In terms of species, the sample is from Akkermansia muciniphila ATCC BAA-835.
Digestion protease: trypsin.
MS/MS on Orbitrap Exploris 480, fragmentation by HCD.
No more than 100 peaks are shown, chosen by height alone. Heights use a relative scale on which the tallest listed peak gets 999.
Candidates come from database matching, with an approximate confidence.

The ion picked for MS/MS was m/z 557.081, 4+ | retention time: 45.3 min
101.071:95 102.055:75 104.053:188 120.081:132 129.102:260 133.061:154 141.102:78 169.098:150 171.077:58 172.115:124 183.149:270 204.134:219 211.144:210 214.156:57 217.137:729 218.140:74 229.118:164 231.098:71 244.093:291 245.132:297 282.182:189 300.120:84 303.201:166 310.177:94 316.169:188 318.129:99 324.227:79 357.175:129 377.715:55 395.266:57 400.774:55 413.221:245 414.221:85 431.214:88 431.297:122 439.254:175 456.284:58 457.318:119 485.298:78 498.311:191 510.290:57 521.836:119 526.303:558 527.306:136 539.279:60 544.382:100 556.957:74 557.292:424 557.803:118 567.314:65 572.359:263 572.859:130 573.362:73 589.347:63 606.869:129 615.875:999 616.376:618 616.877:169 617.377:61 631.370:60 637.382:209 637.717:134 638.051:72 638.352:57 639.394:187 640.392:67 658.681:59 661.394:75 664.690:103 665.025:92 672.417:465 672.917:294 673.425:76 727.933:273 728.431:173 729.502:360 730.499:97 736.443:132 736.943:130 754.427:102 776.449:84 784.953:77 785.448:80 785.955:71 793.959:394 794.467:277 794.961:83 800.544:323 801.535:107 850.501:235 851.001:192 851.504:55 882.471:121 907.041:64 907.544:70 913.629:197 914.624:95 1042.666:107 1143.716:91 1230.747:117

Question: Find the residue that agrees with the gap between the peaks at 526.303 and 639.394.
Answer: The distance between the peaks is 113.091, which fits the residue mass of leucine or isoleucine (L/I), 113.084.

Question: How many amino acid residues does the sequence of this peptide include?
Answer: Length: 21 residues.

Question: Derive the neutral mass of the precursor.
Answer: 2224.295 Da, i.e. (m/z − 1.00728) × 4.

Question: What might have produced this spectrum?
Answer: MIAPIIDQLSTELAGKIKVGK (99%)

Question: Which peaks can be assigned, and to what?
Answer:
615.875  y12^2
217.137  a2
616.376  y12^2 iso1
526.303  b5
672.417  y13^2
793.959  y15^2
729.502  y7
800.544  y8
245.132  b2
672.917  y13^2 iso1
244.093  int. DQ
794.467  y15^2 iso1
727.933  y14-NH3^2
183.149  int. PI-CO
572.359  y11^2
129.102  y1-H2O
413.221  b4
850.501  y16^2
204.134  y2
211.144  int. PI
637.382  y18^3
913.629  y9
851.001  y16^2 iso1
498.311  a5
282.182  int. IAP
316.169  b3
104.053  Imm-M
639.394  b6
439.254  int. PIID
728.431  y14-NH3^2 iso1
616.877  y12^2 iso2
303.201  y3
229.118  int. ID
169.098  int. AP
527.306  b5 iso1
637.717  y18^3 iso1
736.443  y14^2
572.859  y11^2 iso1
736.943  y14^2 iso1
357.175  int. IDQ
606.869  y12-H2O^2
431.297  y4
882.471  b8
457.318  y9^2
521.836  y10^2
1230.747  y12
1042.666  y10
754.427  b7
544.382  y5
318.129  int. STE
730.499  y7 iso1
101.071  Imm-Q
914.624  y9 iso1
1143.716  y11
431.214  int. LSTE
414.221  b4 iso1
300.120  int. STE-H2O
785.448  y15-H2O^2 iso1
324.227  int. PII
141.102  int. AP-CO
784.953  y15-H2O^2
673.425  y13^2 iso2
102.055  Imm-E
218.140  a2 iso1
573.362  y11^2 iso2
638.051  y18^3 iso2
785.955  y15-H2O^2 iso2
231.098  int. TE
907.544  y17^2 iso1
640.392  b6 iso1
567.314  int. PIIDQ
907.041  y17^2
617.377  y12^2 iso3
395.266  int. IAPI
400.774  y8^2
851.504  y16^2 iso2

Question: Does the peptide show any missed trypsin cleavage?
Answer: The peptide has 2, after K16 and K18.